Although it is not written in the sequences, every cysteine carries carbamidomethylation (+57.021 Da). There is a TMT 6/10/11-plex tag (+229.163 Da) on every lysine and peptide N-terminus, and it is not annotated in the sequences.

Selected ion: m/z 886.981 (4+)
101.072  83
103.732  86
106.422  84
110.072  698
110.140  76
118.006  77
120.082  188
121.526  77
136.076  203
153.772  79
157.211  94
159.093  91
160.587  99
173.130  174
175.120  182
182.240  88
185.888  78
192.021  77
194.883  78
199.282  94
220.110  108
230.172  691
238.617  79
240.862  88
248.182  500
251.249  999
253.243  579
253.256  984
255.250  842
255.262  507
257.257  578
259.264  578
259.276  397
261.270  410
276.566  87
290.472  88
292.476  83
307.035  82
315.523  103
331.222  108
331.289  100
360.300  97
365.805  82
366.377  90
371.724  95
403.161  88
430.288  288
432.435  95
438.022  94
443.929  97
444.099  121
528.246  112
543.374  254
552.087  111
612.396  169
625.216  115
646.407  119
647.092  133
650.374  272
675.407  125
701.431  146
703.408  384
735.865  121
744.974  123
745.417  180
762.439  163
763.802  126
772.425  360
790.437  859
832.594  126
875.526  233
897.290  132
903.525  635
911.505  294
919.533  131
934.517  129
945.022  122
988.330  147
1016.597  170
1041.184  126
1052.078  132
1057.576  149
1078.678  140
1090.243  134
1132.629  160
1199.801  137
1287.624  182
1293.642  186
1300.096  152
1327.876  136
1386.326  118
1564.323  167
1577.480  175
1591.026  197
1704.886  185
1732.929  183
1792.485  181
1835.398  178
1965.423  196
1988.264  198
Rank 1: TVLCSIIDGNENLGSQSLFSIRPSTYSK
Chance of being right: 0.90
Share of listed intensity explained: 24% | Cleavages seen: 9 of 27 | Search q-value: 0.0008 | Protein: Protocadherin Fat 4 (MGAL_10B040811, A0A8B6CNR6) | Protein's organism: Mytilus galloprovincialis | Measured neutral mass: 3543.895 Da
Fragment ions: y6 (911.505), y17^2 (1057.576), b1 (331.222), b2 (430.288), b3 (543.374), b4 (703.408), b5 (790.437), b6 (903.525), b7 (1016.597), b5-18 (772.425), a4 (675.407), a5 (762.439), a6 (875.526), immonium Q (101.072), immonium F (120.082), immonium Y (136.076), whole tag (230.172)

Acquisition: Sample organism: Mytilus galloprovincialis. The sample: material: oocytes; multiplexed conditions: seawater control, DMSO 1.5 M, ethylene glycol 1.5 M, each cryoprotectant with flash freezing or monitored slow freezing; fraction: 8. Digestion of the proteins employed trypsin. What were the spectra measured on? LTQ Orbitrap Elite.